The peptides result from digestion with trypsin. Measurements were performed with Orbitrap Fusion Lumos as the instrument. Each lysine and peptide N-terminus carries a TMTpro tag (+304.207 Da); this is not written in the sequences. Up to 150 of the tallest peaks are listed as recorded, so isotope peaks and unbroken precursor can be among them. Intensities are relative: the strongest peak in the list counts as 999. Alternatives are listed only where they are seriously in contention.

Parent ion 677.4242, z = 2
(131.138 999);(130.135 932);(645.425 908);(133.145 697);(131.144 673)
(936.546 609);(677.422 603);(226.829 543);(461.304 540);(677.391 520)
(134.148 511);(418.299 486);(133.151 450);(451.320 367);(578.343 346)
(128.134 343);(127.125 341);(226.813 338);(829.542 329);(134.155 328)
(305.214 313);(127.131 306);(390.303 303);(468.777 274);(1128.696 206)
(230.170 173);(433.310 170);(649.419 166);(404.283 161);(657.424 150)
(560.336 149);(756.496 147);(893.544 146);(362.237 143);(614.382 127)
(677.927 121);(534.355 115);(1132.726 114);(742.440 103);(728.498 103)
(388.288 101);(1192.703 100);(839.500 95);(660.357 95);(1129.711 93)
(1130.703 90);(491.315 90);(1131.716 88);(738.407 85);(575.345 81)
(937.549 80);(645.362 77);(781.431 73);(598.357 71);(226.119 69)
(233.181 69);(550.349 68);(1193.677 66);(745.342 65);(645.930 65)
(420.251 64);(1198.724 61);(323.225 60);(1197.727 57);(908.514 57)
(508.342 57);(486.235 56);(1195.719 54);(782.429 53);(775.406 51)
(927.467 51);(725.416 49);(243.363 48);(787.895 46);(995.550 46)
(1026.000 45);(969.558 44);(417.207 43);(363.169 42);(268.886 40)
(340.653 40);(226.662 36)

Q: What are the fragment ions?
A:
  127.13 reporter ion
  127.13 reporter ion
  128.13 reporter ion
  130.14 reporter ion
  131.14 reporter ion
  131.14 reporter ion
  133.15 reporter ion
  133.15 reporter ion
  134.15 reporter ion
  134.16 reporter ion
  305.21 whole tag
  362.24 b1
  433.31 a2
  451.32 y1
  461.30 b2
  534.36 y2-CH4SO
  598.36 y2
  645.43 precursor-CH4SO(2+)
  645.93 precursor-CH4SO(2+) iso1
  657.42 b4
  677.42 precursor(2+)
  677.93 precursor(2+) iso1
  728.50 a5
  756.50 b5
  829.54 y5-CH4SO
  893.54 y5

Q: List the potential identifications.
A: GVPVVM(+15.99)K (prob. 95%)

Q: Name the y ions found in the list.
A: y1, y2 and y5.

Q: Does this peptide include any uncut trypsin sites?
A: None present.